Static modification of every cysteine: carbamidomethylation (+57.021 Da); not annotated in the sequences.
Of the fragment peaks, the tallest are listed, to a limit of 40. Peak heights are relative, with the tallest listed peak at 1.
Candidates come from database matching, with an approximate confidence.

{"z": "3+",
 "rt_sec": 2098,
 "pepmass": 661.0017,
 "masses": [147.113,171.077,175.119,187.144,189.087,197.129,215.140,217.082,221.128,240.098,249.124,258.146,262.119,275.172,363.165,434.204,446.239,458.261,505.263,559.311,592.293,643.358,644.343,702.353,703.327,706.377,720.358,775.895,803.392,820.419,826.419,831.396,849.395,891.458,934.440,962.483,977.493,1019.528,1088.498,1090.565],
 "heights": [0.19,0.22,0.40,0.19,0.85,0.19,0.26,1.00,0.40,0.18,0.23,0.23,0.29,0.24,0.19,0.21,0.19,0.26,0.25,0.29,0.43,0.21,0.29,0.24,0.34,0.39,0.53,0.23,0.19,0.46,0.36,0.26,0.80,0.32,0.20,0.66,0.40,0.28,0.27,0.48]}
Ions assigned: 147.11 is y1+, 275.17 is y2+, 505.26 is y4+, 592.29 is y5+, 720.36 is y6+, 849.40 is y7+, 962.48 is y8+, 458.26 is b4+, 559.31 is b5+, 706.38 is b6+, 820.42 is b7+, 891.46 is b8+, 446.24 is b8++, 1019.53 is b9+, 258.15 is y2-NH3+, 703.33 is y6-NH3+, 831.40 is y7-H2O+, 803.39 is b7-NH3+, 171.08 is internal ST-H2O, 187.14 is internal IT-CO, 189.09 is internal ST, 197.13 is internal IT-H2O, 215.14 is internal IT, 217.08 is internal SE, 221.13 is internal TF-CO, 249.12 is internal TF, 262.12 is internal FN, 363.17 is internal TFN, 434.20 is internal TFNA
Likeliest peptide: KSEITFNAQLEQSTEQK
Confidence: 90%
Neutral mass: 1979.983 Da

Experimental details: The enzyme used for digestion was trypsin. The fragments were produced by HCD.